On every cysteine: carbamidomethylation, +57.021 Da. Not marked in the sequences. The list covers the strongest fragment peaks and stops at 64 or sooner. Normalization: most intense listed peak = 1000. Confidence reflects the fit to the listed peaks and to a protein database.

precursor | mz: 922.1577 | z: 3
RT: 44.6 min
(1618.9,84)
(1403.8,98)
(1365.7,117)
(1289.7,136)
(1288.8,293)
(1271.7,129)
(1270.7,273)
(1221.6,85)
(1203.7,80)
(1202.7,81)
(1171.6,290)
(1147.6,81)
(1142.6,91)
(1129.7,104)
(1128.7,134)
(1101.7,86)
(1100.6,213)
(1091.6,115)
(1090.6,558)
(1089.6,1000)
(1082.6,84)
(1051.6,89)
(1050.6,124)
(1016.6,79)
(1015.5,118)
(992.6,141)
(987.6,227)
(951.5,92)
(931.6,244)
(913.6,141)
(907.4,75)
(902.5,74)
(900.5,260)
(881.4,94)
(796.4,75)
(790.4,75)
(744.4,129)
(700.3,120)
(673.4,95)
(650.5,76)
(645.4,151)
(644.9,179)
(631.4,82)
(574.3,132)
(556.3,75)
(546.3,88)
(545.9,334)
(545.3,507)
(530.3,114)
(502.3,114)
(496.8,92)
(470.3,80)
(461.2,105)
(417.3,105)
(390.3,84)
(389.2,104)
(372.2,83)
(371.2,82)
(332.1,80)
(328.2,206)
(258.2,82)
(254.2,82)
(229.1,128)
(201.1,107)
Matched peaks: 796.4 y8, 992.6 y10, 496.8 y10(2+), 1089.6 y11, 545.3 y11(2+), 1202.7 y12, 1365.7 y13, 1618.9 y16, 389.2 b4, 258.2 b3-H2O, 371.2 b4-H2O, 470.3 b5-H2O, 902.5 b9-H2O, 1128.7 b11-H2O, 700.3 b7-H2O or b14(2+), 1090.6 y11 13C, 1129.7 b11-H2O 13C
Suggested sequence: SSTIVTETTLLPGVYLPPVDTSTGTSK (very likely)
Elemental formula: C122H202N28O44; Calculated mass: 2763.4430 Da; Precursor mass error: +3.0 ppm; Bonds covered: 7 of 26; Protein match: Fibronectin type III domain protein (Nmar_1040, A9A3K4); Residues: 318-344; Observed mass: 2763.451 Da

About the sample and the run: The sample under study is from Nitrosopumilus maritimus SCM1. Experimental condition: strain: SCM1; material: whole cells; medium: trace metal clean medium with 1 mM ammonia. Protein cleavage by trypsin. Spectrometer: Orbitrap Fusion. Fragment tolerance: 0.5 m/z.